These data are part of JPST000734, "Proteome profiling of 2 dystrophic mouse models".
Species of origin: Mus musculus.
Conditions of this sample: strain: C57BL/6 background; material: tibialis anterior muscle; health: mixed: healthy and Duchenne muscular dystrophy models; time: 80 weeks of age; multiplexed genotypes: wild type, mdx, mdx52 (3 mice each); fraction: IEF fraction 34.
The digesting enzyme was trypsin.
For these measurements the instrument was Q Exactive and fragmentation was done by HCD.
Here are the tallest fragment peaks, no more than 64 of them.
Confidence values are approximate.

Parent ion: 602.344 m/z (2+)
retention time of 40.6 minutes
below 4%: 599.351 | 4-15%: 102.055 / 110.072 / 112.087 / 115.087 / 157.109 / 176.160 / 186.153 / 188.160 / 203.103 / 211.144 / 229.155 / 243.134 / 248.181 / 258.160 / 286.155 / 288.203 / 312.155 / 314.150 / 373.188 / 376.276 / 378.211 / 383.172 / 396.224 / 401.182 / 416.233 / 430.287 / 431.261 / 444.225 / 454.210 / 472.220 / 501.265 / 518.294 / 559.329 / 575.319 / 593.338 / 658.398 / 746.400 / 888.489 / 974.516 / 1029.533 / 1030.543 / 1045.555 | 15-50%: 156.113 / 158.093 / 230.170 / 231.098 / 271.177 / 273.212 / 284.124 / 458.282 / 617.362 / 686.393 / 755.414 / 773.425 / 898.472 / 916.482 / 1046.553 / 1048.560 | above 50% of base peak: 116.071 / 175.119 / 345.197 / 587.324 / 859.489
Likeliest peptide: (tmt)-DLEVSE(me)IR
ID confidence: 90%
Also possible: none
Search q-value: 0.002
Marked peaks: 175.119 y1 | 288.203 y2 | 431.261 y3 | 518.294 y4 | 617.362 y5 | 746.400 y6 | 859.489 y7 | 345.197 b1 | 458.282 b2 | 587.324 b3 | 686.393 b4 | 773.425 b5 | 916.482 b6 | 157.109 y1-H2O | 158.093 y1-NH3 | 271.177 y2-NH3 | 501.265 y4-NH3 | 599.351 y5-H2O | 755.414 b5-H2O | 898.472 b6-H2O | 430.287 a2 | 559.329 a3 | 658.398 a4 | 888.489 a6 | 593.338 parent-H2O 2+ | 203.103 int. SE(me)-CO | 231.098 int. SE(me) | 243.134 int. LE | 102.055 immonium E | 112.087 immonium R-NH3 | 230.170 tag ion